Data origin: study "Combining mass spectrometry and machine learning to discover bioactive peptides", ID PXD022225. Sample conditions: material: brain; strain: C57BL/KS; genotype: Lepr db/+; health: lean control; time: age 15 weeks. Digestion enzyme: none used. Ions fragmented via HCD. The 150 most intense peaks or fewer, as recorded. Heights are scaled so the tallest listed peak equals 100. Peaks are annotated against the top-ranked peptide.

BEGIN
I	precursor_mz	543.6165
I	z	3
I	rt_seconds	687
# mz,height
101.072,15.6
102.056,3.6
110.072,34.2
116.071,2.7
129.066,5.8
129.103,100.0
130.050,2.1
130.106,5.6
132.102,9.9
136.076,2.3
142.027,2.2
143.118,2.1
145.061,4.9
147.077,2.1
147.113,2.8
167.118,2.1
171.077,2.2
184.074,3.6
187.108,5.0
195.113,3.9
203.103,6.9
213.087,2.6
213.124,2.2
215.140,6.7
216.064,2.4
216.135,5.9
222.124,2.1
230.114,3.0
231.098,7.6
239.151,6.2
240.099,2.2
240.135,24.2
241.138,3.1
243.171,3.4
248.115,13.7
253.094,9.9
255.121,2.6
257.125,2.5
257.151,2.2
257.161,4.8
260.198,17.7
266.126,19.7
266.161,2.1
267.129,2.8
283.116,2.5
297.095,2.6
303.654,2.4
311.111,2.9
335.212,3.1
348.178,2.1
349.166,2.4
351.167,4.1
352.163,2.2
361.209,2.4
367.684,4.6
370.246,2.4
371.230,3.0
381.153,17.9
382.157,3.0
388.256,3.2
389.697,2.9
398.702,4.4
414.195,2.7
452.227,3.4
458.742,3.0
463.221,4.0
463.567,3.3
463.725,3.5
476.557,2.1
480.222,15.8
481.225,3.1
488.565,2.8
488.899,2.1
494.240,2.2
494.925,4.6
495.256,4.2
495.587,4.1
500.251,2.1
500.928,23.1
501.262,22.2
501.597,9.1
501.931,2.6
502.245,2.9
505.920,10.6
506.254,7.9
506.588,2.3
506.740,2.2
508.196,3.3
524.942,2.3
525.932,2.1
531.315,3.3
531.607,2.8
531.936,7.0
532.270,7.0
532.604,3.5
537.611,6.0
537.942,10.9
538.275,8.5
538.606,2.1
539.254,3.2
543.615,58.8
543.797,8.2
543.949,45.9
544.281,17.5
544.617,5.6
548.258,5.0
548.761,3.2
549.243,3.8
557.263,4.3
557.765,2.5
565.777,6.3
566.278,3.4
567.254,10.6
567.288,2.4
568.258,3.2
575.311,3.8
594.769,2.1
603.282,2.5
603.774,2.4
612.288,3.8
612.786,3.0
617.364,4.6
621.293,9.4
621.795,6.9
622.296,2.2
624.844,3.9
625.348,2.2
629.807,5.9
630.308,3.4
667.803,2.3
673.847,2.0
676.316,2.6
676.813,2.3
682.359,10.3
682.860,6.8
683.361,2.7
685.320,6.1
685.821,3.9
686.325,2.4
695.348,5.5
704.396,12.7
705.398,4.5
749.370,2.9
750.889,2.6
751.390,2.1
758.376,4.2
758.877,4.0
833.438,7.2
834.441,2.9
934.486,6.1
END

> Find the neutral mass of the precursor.
Evaluating 3 × (m/z − 1.00728) gives 1627.828 Da.

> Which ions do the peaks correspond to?
y1 132.102 | y2 260.198 | y3 388.256 | y5 617.364 | y6 704.396 | y7 833.438 | y8 934.486 | y10^2 575.311 | y11^2 624.844 | y12^2 682.359 | y13^2 750.889 | y13^3 500.928 | b2 129.066 | b3 266.126 | b4 381.153 | b5 480.222 | b6 567.254 | b7 695.348 | b7^2 348.178 | b8^2 398.702 | b9^2 463.221 | b10^2 506.740 | b11^2 557.263 | b12^2 621.293 | b13^2 685.320 | b14^2 749.370 | y2-NH3 243.171 | y3-H2O 370.246 | y3-NH3 371.230 | y8-H2O^2 458.742 | y12-NH3^2 673.847 | b3-H2O 248.115 | b6-H2O 549.243 | b8-H2O^2 389.697 | b11-H2O^2 548.258 | b12-H2O^2 612.288 | b13-H2O^2 676.316 | a2 101.072 | a5 452.227 | prec-H2O^3 537.611 | prec-NH3^3 537.942 | prec^3 543.615 | internal-VS 187.108 | internal-TE-CO 203.103 | internal-TE-H2O 213.087 | internal-SK 216.135 | internal-TQ 230.114 | internal-TE 231.098 | internal-HD 253.094 | internal-QQ 257.125 | internal-QK 257.161 | internal-HDV 352.163 | imm E 102.056 | imm H 110.072 | b3 iso1 267.129 | b4 iso1 382.157 | b9^2 iso1 463.725 | b5 iso1 481.225 | y13^3 iso1 501.262 | y13^3 iso2 501.597 | y13^3 iso3 501.931 | prec-NH3^3 iso1 538.275 | prec-NH3^3 iso2 538.606 | prec^3 iso1 543.949 | prec^3 iso2 544.281 | prec^3 iso3 544.617 | b11-H2O^2 iso1 548.761 | b11^2 iso1 557.765 | b6 iso1 568.258 | b12-H2O^2 iso1 612.786 | b12^2 iso1 621.795 | b12^2 iso2 622.296 | y11^2 iso1 625.348 | b13-H2O^2 iso1 676.813 | y12^2 iso1 682.860 | y12^2 iso2 683.361 | b13^2 iso1 685.821 | b13^2 iso2 686.325 | y6 iso1 705.398 | y13^2 iso1 751.390 | y7 iso1 834.441

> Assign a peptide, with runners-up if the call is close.
GAHDVSKTESTQQKI
Confidence: 0.99